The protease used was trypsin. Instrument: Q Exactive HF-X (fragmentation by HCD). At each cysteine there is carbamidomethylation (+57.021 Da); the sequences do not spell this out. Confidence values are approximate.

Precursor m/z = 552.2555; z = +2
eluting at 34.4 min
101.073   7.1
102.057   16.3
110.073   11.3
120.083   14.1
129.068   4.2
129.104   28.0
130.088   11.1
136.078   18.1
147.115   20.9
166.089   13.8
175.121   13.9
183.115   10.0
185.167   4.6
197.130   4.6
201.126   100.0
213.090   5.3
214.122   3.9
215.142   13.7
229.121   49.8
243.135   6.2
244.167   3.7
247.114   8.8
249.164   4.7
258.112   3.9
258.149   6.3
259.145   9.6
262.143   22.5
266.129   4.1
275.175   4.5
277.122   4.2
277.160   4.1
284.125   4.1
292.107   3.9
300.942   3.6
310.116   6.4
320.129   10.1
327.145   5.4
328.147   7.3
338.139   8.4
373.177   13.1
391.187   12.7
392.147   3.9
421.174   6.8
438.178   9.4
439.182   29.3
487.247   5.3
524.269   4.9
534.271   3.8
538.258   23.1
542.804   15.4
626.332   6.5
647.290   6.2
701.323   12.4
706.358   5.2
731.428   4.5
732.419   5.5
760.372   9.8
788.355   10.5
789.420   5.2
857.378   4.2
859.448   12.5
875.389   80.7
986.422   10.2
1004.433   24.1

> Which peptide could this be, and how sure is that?
1. VESSYFEDK	99%

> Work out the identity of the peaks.
  102.06 imm E
  120.08 imm F
  129.10 y1-H2O+
  130.09 y1-NH3+
  136.08 imm Y
  147.12 y1+
  201.13 a2+
  229.12 b2+
  262.14 y2+
  277.12 int(FE)
  320.13 int(SSY-H2O)
  338.14 int(SSY)
  373.18 y3-H2O+
  391.19 y3+
  392.15 int(FED)
  538.26 y4+
  701.32 y5+
  788.36 y6+
  857.38 y7-H2O+
  875.39 y7+
  986.42 y8-H2O+
  1004.43 y8+

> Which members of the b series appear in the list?
b2.

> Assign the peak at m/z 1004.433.
The m/z 1004.433 peak is y8+, meaning the last 8 residues (ESSYFEDK), charge 1+.

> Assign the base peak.
That peak, m/z 201.126, is a2+: the first 2 residues (VE), charge 1+, minus CO.

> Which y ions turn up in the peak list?
y1, y2, y3, y4, y5, y6, y7 and y8.